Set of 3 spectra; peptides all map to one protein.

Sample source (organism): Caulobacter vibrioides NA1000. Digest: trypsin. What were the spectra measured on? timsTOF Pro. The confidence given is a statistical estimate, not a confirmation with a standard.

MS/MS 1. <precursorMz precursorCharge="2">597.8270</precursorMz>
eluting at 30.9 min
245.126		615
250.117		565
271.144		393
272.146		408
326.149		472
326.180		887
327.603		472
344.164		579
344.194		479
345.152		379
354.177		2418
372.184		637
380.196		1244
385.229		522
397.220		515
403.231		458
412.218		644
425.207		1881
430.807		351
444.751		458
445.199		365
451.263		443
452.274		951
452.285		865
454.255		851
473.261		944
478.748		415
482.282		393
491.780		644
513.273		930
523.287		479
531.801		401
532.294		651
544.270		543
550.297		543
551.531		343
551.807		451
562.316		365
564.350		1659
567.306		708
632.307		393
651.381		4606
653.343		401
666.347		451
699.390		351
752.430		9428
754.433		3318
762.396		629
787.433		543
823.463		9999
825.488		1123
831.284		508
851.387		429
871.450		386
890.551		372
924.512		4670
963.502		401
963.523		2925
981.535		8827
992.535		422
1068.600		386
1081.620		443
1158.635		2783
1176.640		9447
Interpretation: GGVGTATSLYIR, firm, 99%
What each peak is: 271.144 b4; 344.194 a5; 354.177 b5-H2O; 372.184 b5; 403.231 y7-H2O++; 425.207 b6-H2O; 451.263 y3; 531.801 y10-H2O++; 532.294 y10-NH3++; 544.270 b7; 564.350 y4; 651.381 y5; 752.430 y6; 823.463 y7; 924.512 y8; 963.523 y9-H2O; 981.535 y9

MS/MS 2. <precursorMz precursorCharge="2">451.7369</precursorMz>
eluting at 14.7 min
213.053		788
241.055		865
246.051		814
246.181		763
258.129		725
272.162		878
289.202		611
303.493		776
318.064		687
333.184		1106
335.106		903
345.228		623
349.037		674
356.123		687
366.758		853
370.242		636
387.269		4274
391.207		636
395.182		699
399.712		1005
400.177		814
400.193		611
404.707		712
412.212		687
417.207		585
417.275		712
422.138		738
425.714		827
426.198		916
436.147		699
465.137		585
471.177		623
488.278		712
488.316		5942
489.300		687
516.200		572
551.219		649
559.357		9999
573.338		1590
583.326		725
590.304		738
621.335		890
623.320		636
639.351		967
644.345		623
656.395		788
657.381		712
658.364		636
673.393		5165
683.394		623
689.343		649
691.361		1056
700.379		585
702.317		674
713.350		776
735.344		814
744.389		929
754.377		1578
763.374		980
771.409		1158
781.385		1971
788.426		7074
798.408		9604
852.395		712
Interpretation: NDNATVLR, firm, 99%
What each peak is: 213.053 b2-NH3; 370.242 y3-NH3; 387.269 y3; 488.316 y4; 516.200 b5; 559.357 y5; 673.393 y6; 788.426 y7

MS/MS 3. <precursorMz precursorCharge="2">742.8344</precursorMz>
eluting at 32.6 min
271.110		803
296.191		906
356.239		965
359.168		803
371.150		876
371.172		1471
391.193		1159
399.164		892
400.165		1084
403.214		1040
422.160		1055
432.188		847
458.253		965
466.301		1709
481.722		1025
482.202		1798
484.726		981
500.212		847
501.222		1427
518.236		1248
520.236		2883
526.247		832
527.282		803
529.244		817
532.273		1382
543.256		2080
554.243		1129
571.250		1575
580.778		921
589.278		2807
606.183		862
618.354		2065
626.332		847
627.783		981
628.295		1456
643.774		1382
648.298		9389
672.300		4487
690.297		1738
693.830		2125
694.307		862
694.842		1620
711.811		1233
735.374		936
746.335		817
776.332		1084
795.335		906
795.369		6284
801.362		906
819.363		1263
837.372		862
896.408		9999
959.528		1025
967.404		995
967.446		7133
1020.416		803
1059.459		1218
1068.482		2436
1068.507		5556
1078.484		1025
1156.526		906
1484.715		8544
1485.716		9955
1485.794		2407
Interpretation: ETWTATFGAESER, firm, 99%
What each peak is: 359.168 int WTA; 391.193 y3; 399.164 b3-H2O; 500.212 b4-H2O; 520.236 y4; 526.247 y10-NH3++; 571.250 b5-H2O; 627.783 y11++; 648.298 y6; 672.300 b6-H2O; 690.297 b6; 795.369 y7; 819.363 b7-H2O; 837.372 b7; 896.408 y8; 967.446 y9; 1068.507 y10

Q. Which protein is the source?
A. Vitamin B12 receptor (CCNA_01826, A0A0H3C7I0).

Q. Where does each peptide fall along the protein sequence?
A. GGVGTATSLYIR (94-105), ETWTATFGAESER (337-349), NDNATVLR (417-424).

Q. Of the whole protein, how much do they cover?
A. 5%, that is 33 of 650 residues.